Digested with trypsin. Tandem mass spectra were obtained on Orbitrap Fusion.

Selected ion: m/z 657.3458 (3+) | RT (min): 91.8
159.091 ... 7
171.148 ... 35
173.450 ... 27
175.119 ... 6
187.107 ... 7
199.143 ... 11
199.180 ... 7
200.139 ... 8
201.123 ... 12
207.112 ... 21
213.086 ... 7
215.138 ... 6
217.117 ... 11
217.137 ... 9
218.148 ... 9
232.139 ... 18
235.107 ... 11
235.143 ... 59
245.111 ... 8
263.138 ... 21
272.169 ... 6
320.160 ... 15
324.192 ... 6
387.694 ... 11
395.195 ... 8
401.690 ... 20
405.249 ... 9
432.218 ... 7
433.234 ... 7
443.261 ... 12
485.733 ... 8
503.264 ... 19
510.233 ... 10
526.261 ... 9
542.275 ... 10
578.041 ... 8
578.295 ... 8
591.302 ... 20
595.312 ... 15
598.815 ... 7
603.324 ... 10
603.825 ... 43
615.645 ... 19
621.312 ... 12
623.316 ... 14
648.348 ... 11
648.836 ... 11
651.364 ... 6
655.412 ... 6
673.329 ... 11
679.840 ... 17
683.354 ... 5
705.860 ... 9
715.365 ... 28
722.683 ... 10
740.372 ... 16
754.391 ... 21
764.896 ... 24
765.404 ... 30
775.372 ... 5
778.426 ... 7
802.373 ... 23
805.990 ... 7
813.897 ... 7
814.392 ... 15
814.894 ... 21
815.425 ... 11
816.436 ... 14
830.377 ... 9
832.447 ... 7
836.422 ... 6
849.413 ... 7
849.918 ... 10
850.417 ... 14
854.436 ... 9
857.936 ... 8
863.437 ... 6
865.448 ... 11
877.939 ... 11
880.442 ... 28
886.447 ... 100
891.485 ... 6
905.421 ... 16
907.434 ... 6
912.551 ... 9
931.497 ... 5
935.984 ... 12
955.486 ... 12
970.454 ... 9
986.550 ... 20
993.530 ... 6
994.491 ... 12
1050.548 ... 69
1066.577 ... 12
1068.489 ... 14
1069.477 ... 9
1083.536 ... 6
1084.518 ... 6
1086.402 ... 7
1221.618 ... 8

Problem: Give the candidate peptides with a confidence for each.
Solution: VVGWVAHNIENKLYDGR
Conf.: 0.99

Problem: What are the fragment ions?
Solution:
imm W: 159.091
a_2: 171.148
y_1: 175.119
b_2: 199.143
y_2: 232.139
internal KLY: 405.249
y_7++: 433.234
y_4: 510.233
y_15+++: 591.302
y_5: 623.316
y_11++: 679.840
y_12++: 715.365
y_13++: 764.896
y_13++ isotope: 765.404
y_14-NH3++: 849.413
y_14-NH3++ isotope: 849.918
y_14-NH3++ 2nd isotope: 850.417
y_14++: 857.936
b_8: 863.437
y_7: 865.448
y_15-NH3++: 877.939
y_15++: 886.447
y_16++: 935.984
y_8: 994.491
y_10: 1221.618